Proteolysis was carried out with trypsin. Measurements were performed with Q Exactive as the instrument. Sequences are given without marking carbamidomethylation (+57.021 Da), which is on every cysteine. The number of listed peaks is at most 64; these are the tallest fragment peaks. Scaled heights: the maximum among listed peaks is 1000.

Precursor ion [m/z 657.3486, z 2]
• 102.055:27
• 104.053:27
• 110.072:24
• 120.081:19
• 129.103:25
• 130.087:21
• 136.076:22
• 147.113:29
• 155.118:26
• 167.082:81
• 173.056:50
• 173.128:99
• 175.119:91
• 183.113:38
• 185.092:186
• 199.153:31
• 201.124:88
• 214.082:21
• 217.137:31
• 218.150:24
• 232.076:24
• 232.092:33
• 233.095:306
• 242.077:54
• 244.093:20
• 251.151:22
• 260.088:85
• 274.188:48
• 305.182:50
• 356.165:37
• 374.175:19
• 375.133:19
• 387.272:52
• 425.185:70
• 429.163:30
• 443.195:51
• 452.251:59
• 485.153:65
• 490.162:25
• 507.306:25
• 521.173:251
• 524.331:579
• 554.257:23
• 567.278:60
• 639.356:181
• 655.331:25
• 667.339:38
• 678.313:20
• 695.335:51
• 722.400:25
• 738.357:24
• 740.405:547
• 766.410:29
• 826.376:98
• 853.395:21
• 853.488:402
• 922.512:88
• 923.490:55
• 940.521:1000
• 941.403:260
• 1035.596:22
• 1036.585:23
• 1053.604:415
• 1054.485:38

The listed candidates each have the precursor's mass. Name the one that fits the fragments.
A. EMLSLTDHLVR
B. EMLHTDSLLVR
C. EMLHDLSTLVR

Candidate A, EMLSLTDHLVR. Matching b and y ions: 10 for A, 6 for B and 7 for C.

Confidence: 99%
Peak identities:
  102.055 a1
  104.053 immonium M
  110.072 immonium H
  173.128 int LS-CO
  175.119 y1
  183.113 int LS-H2O
  201.124 int LS
  233.095 a2
  251.151 int HL
  274.188 y2
  356.165 b3-H2O
  374.175 b3
  387.272 y3
  443.195 b4-H2O
  507.306 y4-NH3
  524.331 y4
  639.356 y5
  722.400 y6-H2O
  740.405 y6
  853.488 y7
  922.512 y8-H2O
  923.490 y8-NH3
  940.521 y8
  1035.596 y9-H2O
  1036.585 y9-NH3
  1053.604 y9
Apparently also in the isolation window: DGSIDMQDFSAK, charge 2, m/z 657.29; its peaks: y1 147.113, b2 173.056, y2 218.150, b3 260.088, y3 305.182, y4 452.251, y5 567.278, y6 695.335, y7 826.376, y8 941.403, y9 1054.485